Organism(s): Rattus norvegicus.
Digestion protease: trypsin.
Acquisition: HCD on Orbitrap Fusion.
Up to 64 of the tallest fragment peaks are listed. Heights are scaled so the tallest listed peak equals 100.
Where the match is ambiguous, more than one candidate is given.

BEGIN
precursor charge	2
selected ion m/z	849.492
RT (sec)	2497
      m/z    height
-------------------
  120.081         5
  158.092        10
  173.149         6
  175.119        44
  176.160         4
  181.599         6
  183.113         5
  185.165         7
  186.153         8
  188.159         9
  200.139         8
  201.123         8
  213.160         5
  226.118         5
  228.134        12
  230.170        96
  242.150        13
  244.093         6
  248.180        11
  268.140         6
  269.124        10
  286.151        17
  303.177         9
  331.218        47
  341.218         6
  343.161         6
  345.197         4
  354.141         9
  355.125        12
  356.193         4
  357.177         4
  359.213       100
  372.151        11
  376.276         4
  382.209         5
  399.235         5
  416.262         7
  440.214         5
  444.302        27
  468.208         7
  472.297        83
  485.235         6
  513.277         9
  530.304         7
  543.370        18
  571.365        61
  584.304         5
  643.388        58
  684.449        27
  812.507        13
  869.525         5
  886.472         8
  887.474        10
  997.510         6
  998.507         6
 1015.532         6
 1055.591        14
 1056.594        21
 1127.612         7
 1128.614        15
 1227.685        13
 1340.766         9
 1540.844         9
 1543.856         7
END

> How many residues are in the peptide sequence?
The peptide is 13 residues long.

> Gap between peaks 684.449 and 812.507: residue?
The spacing of 128.058 matches glutamine (Q), whose residue mass is 128.059.

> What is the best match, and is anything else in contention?
(tmt)-ELVLQGADINLQR (99%)

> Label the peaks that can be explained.
y1 = 175.119; y2 = 303.177; y3 = 416.262; y4 = 530.304; y5 = 643.388; y8 = 886.472; y10 = 1127.612; b1 = 359.213; b2 = 472.297; b3 = 571.365; b4 = 684.449; b5 = 812.507; b6 = 869.525; b8 = 1055.591; y1-NH3 = 158.092; y2-NH3 = 286.151; y3-NH3 = 399.235; y4-NH3 = 513.277; y9-NH3 = 997.510; a1 = 331.218; a2 = 444.302; a3 = 543.370; int(LV-CO) = 185.165; int(IN-CO) = 200.139; int(LV) = 213.160; int(IN) = 228.134; int(LQ) = 242.150; int(GAD) = 244.093; int(VLQ) = 341.218; int(DIN) = 343.161; int(NLQ) = 356.193; int(GADI) = 357.177; int(QGAD) = 372.151; whole tag = 230.170; y9-NH3 M+1 = 998.507